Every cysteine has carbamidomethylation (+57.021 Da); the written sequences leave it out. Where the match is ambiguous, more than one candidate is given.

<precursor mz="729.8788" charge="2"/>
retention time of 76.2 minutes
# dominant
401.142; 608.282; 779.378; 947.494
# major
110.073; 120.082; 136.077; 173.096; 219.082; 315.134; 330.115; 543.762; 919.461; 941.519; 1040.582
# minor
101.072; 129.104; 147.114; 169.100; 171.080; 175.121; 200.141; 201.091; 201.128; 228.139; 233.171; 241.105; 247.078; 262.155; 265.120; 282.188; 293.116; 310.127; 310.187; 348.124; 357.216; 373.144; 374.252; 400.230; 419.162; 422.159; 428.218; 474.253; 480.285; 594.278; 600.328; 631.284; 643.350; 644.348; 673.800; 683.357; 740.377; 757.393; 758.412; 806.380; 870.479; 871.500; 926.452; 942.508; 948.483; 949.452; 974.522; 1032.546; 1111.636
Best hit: DMTAVALNYGIYK
Confidence: very high, 99%
Close rivals: none in contention
Modifications: none | Precursor error: +14.1 ppm | Backbone bonds with an ion: 9 of 12 | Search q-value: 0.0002 | Source protein: Heat shock protein 105 kDa (HSPH1, Q92598) | Location: 173-185 | Organism: Homo sapiens | Precursor neutral mass: 1457.743 Da | Peptide ends: one end was not made by the enzyme | Stretches of unproven order: D1-M2, G10-Y12
Assigned peaks:
129.104: y1-18
136.077: imm. Y
147.114: y1
219.082: a2
247.078: b2
330.115: b3-18
348.124: b3
419.162: b4
480.285: y4
643.350: y5
740.377: y6-17
757.393: y6
870.479: y7
941.519: y8
1040.582: y9
1111.636: y10

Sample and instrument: Sample source (organism): Homo sapiens. Experimental condition: strain: HK-2; material: cells. The digest was prepared with trypsin. The instrument in this experiment was Q Exactive; ions were fragmented by HCD.